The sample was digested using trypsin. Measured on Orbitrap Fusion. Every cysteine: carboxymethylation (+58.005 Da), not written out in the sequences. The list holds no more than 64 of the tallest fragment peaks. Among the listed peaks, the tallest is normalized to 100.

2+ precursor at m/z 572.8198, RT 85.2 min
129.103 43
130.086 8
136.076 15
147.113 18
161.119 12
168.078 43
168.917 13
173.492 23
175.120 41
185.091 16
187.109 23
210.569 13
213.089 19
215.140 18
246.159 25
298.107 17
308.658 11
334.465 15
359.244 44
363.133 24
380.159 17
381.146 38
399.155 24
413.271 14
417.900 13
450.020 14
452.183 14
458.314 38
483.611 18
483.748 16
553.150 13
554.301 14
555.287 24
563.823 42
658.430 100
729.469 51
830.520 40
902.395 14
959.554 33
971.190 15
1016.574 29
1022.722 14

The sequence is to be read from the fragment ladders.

The precursor m/z of 572.8198 at charge 2+ translates to a neutral mass of 1143.625 Da.

Here is the y series, read from the C-terminus and starting from water plus a proton (19.018):
y1 175.120: +156.102 = R
y2 246.159: +71.039 = A
y3 359.244: +113.085 = L/I
y4 458.314: +99.070 = V
y6 658.430: +200.116 = a mass that would fit L/I + S, or T + V
y7 729.469: +71.039 = A
y8 830.520: +101.051 = T
y9 959.554: +129.034 = E
y10 1016.574: +57.020 = G
Last y ion to MH+: 128.06 = Q

Combined: QGETA<gap 200.116>VLAR. These steps give only the mass of each gap. I and L are not distinguished.

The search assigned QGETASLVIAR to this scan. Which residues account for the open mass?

SL weighs 200.116, for the gap of 200.116.
The whole peptide comes to 1143.625 Da, against 1143.625 measured.

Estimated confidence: secure, 99%
Identified fragments: 175.120 -> y1+; 246.159 -> y2+; 359.244 -> y3+; 458.314 -> y4+; 658.430 -> y6+; 729.469 -> y7+; 830.520 -> y8+; 959.554 -> y9+; 1016.574 -> y10+; 168.078 -> b2-H2O+; 298.107 -> b3-NH3+; 399.155 -> b4-NH3+; 563.823 -> precursor-H2O++